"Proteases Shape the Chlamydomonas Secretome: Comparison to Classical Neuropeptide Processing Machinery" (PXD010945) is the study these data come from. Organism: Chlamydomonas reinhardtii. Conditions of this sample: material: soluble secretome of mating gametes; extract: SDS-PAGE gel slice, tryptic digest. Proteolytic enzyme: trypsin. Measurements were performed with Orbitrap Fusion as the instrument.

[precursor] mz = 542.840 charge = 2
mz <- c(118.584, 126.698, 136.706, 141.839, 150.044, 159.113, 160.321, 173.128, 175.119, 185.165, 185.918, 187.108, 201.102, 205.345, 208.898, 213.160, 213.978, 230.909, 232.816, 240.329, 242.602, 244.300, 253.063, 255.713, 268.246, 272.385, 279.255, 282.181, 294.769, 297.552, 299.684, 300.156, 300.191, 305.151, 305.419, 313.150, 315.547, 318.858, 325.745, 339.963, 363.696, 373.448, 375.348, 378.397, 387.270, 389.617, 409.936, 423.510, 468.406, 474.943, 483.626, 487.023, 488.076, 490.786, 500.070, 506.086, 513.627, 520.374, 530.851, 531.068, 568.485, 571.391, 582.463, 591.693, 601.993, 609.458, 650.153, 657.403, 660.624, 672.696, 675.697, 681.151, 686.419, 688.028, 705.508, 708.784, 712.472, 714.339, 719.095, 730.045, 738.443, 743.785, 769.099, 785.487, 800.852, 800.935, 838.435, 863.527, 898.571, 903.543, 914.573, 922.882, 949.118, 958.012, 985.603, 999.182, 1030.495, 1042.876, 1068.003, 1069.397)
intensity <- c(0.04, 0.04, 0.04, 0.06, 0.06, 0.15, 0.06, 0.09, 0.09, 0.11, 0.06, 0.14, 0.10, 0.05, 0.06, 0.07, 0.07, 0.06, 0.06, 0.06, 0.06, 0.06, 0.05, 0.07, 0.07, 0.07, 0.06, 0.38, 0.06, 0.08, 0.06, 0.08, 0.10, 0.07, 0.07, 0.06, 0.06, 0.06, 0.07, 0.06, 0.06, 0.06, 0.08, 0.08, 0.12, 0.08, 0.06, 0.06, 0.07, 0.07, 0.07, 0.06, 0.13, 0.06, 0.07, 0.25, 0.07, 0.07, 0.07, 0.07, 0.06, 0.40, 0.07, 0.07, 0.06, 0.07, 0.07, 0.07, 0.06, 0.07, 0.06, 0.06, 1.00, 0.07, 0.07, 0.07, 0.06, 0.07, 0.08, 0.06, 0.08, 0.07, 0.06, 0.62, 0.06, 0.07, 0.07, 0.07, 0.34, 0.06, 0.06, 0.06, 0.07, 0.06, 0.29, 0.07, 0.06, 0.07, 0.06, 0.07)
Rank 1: VSLVDALIVR
Confidence: confident, 99%
Could also be: nothing close
Molecular formula: C49H89N13O14 | Cleavages seen: 7 of 9 | Protein match: D-3-phosphoglycerate dehydrogenase (CHLRE_07g344600v5, A0A2K3DKT2) | Species: Chlamydomonas reinhardtii | Order not fixed by the main ion series: A6-L7, I8-V9
Ion assignments: a2 (159.113) | y1 (175.119) | b2 (187.108) | b3-18 (282.181) | internal DAL (300.156) | b3 (300.191) | y3 (387.270) | y5 (571.391) | y6 (686.419) | y7 (785.487) | y8 (898.571) | y9 (985.603)